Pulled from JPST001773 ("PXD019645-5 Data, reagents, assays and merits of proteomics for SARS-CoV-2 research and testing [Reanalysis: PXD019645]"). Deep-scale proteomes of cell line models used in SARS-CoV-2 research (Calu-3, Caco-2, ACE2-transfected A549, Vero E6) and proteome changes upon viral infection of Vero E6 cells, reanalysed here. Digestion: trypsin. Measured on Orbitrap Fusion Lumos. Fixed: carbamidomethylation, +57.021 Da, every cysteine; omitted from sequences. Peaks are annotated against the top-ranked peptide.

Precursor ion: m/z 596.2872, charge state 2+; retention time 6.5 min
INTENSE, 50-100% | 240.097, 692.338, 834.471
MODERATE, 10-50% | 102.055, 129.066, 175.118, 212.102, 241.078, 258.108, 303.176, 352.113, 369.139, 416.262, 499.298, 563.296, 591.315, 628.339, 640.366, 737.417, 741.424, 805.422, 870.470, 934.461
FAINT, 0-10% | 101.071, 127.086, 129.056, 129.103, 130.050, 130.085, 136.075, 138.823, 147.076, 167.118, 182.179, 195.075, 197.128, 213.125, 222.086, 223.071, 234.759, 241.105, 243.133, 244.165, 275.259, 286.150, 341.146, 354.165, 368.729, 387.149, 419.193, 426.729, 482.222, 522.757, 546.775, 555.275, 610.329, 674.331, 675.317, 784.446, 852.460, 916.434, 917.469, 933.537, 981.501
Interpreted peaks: imm. Q 101.071, a1 102.055, y1 175.118, b2-18 240.097, b2-17 241.078, internal EL 243.133, b2 258.108, y2-17 286.150, y2 303.176, b3-18 369.139, b3 387.149, y3 416.262, b4-18 482.222, y4-64 499.298, y8-18^2+ 522.757, y4 563.296, y5-64 628.339, y5-18 674.331, y5-17 675.317, y5 692.338, y6-64 741.424, y6 805.422, y7-64 870.470, y7 934.461
Suggested sequence: EQELEM[+15.9949]LQR
Assignment confidence: very high, 99%
Chemical formula: C48H82N14O19S | Theoretical neutral mass: 1190.5601 Da | Matched intensity: 62% | Bonds covered: 7 of 8 | Measured neutral mass: 1190.560 Da